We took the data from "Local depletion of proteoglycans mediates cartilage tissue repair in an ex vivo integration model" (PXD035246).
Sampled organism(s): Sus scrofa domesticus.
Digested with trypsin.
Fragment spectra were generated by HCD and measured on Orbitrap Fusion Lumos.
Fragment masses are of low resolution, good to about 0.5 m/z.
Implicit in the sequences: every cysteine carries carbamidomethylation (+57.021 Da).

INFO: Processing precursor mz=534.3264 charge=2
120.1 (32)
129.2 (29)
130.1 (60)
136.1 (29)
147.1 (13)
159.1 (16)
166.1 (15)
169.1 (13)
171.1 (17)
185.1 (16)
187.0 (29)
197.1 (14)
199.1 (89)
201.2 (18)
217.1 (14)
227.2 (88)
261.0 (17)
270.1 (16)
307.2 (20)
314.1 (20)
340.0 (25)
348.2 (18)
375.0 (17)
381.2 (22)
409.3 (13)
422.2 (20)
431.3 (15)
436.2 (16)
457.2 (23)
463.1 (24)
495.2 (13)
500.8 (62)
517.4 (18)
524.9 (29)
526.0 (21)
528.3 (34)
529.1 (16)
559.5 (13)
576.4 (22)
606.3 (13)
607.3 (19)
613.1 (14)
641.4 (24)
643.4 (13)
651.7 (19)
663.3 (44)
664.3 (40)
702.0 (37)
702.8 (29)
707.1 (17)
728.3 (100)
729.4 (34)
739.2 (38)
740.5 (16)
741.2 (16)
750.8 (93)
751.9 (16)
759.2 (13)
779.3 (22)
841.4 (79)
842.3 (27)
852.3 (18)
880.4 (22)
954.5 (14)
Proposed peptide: ILISLATGNR[Label:13C(6)15N(4)], 0.99
Elemental formula: C40[13C]6H84N10[15N]4O14; Calculated monoisotopic mass: 1066.6374 Da; Precursor mass error: +0.8 ppm; Share of listed intensity explained: 32%; Backbone bonds with an ion: 7 of 9; Precursor neutral mass: 1066.638 Da; Residues the ladder does not order: T7-N9
Annotated peaks:
* 185.1 = y(1)
* 457.2 = y(4)
* 528.3 = y(5)
* 641.4 = y(6)
* 728.3 = y(7)
* 841.4 = y(8)
* 954.5 = y(9)
* 227.2 = b(2)
* 409.3 = b(4)-H2O
* 199.1 = a(2)
* 529.1 = y(5) isotope
* 729.4 = y(7) isotope
* 842.3 = y(8) isotope